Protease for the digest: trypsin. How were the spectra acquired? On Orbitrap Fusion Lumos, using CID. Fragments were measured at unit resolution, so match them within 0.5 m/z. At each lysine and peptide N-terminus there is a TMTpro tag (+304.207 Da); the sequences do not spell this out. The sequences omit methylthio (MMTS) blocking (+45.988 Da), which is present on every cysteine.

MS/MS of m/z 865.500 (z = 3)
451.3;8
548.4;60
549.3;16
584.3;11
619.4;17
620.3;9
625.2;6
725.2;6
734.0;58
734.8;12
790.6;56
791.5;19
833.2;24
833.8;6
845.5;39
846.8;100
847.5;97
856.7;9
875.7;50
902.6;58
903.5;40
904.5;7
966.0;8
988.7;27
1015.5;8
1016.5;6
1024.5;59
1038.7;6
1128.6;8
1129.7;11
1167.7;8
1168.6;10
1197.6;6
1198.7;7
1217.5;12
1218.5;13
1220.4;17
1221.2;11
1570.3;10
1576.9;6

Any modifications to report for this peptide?
No, none to report.

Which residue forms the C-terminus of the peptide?
That is lysine (K).

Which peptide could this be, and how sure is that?
TKAEEPSDLIGPEAPK (prob. 99%)

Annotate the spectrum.
451.3 y1
548.4 y2
549.3 y2 13C
584.3 b5²⁺
619.4 y3
620.3 y3 13C
734.0 b8²⁺
790.6 b9²⁺
845.5 y5
846.8 b10²⁺
875.7 b11²⁺
902.6 y6
903.5 y6 13C
988.7 b13²⁺
1015.5 y7
1016.5 y7 13C
1024.5 b14²⁺
1038.7 b4
1128.6 y8
1167.7 b5

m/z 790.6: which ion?
m/z 790.6 is identified as b9²⁺, representing the first 9 residues (TKAEEPSDL), charge 2+.

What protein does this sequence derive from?
NF-kappa-B-activating protein (NKAP, Q8N5F7), residues 282 to 297.